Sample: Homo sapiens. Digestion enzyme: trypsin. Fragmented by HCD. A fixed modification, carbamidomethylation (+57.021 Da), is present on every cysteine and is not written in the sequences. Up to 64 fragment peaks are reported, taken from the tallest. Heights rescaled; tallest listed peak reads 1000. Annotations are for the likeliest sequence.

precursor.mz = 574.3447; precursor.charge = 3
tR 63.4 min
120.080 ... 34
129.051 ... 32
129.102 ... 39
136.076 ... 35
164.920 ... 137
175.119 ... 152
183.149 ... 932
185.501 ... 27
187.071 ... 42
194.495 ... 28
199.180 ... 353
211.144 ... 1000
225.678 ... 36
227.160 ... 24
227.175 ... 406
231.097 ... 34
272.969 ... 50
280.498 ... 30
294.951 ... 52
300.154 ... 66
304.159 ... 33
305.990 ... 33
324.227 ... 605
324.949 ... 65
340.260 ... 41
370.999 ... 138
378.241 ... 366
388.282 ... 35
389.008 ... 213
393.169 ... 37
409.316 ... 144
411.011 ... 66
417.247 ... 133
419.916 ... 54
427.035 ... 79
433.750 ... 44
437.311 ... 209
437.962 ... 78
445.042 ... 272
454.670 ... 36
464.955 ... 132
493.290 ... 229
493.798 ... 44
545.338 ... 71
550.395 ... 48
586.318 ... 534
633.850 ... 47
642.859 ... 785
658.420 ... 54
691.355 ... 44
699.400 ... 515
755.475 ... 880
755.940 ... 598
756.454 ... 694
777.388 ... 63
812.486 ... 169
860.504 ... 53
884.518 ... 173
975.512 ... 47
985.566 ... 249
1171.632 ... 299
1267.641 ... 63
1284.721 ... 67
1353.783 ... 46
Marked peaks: 175.119 y(1)+ +R, 304.159 y(2)+ +E, 417.247 y(3)+ +L, 545.338 y(4)+ +K, 658.420 y(5)+ +L, 755.475 y(6)+ +P, 378.241 y(6)++, 884.518 y(7)+ +E, 985.566 y(8)+ +T, 493.290 y(8)++, 1171.632 y(10)+ +GE, 586.318 y(10)++, 1284.721 y(11)+ +L, 642.859 y(11)++, 699.400 y(12)++ +L, 755.940 y(13)++ +L, 812.486 y(14)++ +L, 211.144 b(2)+ +PL, 324.227 b(3)+ +L, 437.311 b(4)+ +L, 550.395 b(5)+ +L, 633.850 y(11)-H2O++, 183.149 a(2)+, 409.316 a(4)+, 187.071 GE internal, 199.180 LL-CO internal, 227.175 LL internal, 231.097 ET internal, 300.154 LGE internal, 340.260 LLL internal
Interpretation: PLLLLGETEPLKLER
Estimated confidence: confident, 99%
Molecular formula: C79H137N19O23; Theoretical neutral mass: 1720.0135 Da; Explained intensity: 76%; Backbone bonds with an ion: 13 of 14; Protein: SH3 domain-binding glutamic acid-rich protein (SH3BGR, P55822); Protein's organism: Homo sapiens; Order not fixed by the main ion series: G6-E7